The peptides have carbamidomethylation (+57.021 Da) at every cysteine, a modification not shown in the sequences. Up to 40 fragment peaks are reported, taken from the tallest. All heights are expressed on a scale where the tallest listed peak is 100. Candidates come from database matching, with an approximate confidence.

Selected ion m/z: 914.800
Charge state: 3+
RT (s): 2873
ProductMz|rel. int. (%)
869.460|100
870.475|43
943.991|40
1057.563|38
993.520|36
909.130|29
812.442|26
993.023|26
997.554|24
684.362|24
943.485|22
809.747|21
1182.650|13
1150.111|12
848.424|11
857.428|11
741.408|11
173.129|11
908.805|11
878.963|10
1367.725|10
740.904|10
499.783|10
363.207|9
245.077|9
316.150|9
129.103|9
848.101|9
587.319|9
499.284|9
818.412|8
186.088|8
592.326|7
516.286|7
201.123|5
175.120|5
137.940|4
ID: SLDEGQKVEFEIGQGQKGPQAQNVR
P(correct): 99%
Modified residues: none | Elemental formula: C116H188N36O41 | Theoretical neutral mass: 2741.3733 Da | Intensity explained: 77% | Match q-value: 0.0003 | Order taken from the database: S1-L2, E4-K7, F10-E11, G13-Q14, G15-Q16, P19-Q20, Q22-V24
Matched peaks: y1 +R (175.12), y4 +QNV (516.29), y5 +A (587.32), y7 +PQ (812.44), y8 +G (869.46), y9 +K (997.55), y9++ (499.28), y11 +GQ (1182.65), y13 +GQ (1367.73), y13++ (684.36), y14++ +I (740.90), y16++ +FE (878.96), y17++ +E (943.49), y18++ +V (993.02), y22+++ (809.75), b2 +SL (201.12), b3 +D (316.15), b8 (857.43), a2 (173.13), precursor-H2O+++ (908.81), precursor-NH3+++ (909.13), internal GQ (186.09), internal DE (245.08), y9++ M+1 (499.78), y14++ M+1 (741.41), y17++ M+1 (943.99), y18++ M+1 (993.52)

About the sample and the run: The digest was prepared with trypsin. The mass spectrometer used was Q Exactive, with HCD as the fragmentation method.